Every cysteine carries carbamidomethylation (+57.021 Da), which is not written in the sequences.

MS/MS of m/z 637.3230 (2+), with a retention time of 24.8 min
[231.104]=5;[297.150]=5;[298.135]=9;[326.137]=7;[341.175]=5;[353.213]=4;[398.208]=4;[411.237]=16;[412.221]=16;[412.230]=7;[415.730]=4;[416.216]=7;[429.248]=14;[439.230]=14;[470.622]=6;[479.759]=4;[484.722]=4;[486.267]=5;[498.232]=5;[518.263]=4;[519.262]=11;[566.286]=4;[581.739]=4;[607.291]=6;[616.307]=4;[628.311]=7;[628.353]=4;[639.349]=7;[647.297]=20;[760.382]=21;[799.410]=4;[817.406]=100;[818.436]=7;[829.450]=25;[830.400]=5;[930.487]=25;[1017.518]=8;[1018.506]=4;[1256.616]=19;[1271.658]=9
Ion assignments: 518.263 y4, 647.297 y5 +E, 760.382 y6 +I, 817.406 y7 +G, 930.487 y8 +I, 1017.518 y9 +S, 566.286 y10++ +N, 439.230 b5-H2O, 628.311 precursor-H2O++
Assignment: AANSIGIEEVDR (99%)
Monoisotopic mass: 1272.6310 Da
Precursor mass error: +0.4 ppm
Cleavages seen: 7 of 11
Source protein: Processing protease (BruAb1_0505, Q57EN8)
Taxon: Brucella abortus
Measured neutral mass: 1272.631 Da
Order not fixed by the main ion series: E9-R12

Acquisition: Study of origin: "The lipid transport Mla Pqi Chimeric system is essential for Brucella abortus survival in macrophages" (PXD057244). Material from Brucella abortus was analysed. Recorded for this sample: material: cell lysate; extract: Strep-tag affinity pull-down of MpcA (MagStrep XT beads). The proteins had been digested by trypsin. These spectra were measured on timsTOF Pro.